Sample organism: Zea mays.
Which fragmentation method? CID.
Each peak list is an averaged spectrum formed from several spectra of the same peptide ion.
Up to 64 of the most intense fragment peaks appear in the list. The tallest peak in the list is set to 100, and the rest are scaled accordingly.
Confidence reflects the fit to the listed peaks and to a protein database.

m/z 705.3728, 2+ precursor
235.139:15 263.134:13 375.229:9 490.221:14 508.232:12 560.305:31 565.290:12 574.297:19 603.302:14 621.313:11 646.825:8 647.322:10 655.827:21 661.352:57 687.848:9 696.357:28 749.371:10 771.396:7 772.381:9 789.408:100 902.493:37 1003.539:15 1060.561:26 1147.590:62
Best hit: VYSGTIQTGQTVR
Probability correct: 99%
Modifications: none; Theoretical neutral mass: 1408.7310 Da; Matched intensity: 98%; Bond coverage: 9 of 12; Residues the ladder does not order: G9-Q10, T11-R13
Peak assignments: y3+ = 375.229 | y5+ = 560.305 | y6+ = 661.352 | y7+ = 789.408 | y8+ = 902.493 | y9+ = 1003.539 | y10+ = 1060.561 | y11+ = 1147.590 | y11++ = 574.297 | y12++ = 655.827 | b2+ = 263.134 | b5+ = 508.232 | b6+ = 621.313 | b7+ = 749.371 | y7-H2O+ = 771.396 | y7-NH3+ = 772.381 | y11-H2O++ = 565.290 | y12-H2O++ = 646.825 | b5-H2O+ = 490.221 | b6-H2O+ = 603.302 | a2+ = 235.139 | parent-H2O++ = 696.357 | y12-H2O++ iso1 = 647.322